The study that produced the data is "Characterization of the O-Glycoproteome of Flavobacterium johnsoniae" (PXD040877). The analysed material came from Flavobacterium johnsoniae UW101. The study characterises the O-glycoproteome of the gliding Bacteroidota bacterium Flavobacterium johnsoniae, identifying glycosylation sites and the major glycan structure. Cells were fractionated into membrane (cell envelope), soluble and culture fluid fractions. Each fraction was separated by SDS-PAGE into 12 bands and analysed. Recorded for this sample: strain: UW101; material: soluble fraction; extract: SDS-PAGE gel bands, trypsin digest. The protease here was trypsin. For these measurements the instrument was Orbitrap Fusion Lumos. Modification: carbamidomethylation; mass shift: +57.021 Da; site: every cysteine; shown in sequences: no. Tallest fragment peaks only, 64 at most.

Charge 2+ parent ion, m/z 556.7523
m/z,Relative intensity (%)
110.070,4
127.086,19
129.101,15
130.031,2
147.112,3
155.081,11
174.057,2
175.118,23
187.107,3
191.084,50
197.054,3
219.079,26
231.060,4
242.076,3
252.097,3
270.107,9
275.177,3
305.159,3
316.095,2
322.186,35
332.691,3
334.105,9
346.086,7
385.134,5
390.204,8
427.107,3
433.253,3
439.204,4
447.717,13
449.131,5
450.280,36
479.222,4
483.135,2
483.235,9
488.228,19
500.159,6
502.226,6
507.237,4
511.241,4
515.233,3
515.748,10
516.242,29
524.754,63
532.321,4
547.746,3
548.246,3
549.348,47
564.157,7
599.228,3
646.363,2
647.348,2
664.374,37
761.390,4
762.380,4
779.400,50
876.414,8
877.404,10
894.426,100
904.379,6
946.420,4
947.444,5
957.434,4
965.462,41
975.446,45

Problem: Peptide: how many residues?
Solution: Its length is 9 residues.

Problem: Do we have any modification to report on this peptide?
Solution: Yes. To report: oxidation on M1.

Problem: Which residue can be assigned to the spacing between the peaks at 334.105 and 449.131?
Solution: The observed gap, 115.026, agrees with the residue mass of aspartate (D), 115.027.

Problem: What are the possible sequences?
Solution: M(ox)ADDDVKFR (99%)

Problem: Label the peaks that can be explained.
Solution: 894.426 is y7, 524.754 is parent-CH4SO^2, 779.400 is y6, 191.084 is a2, 549.348 is y4, 965.462 is y8, 664.374 is y5, 450.280 is y3, 322.186 is y2, 219.079 is b2, 175.118 is y1, 447.717 is y7^2, 155.081 is b2-CH4SO, 877.404 is y7-NH3, 334.105 is b3, 270.107 is b3-CH4SO, 483.235 is y8^2, 876.414 is y7-H2O, 390.204 is y6^2, 564.157 is b5, 346.086 is DDD internal, 500.159 is b5-CH4SO, 947.444 is y8-H2O, 449.131 is b4, 385.134 is b4-CH4SO, 762.380 is y6-NH3, 532.321 is y4-NH3, 439.204 is y7-NH3^2, 761.390 is y6-H2O, 231.060 is DD internal, 548.246 is parent-H2O^2 M+1, 433.253 is y3-NH3, 547.746 is parent-H2O^2, 275.177 is y4^2, 305.159 is y2-NH3, 332.691 is y5^2, 599.228 is b6-CH4SO, 646.363 is y5-H2O, 316.095 is b3-H2O, 647.348 is y5-NH3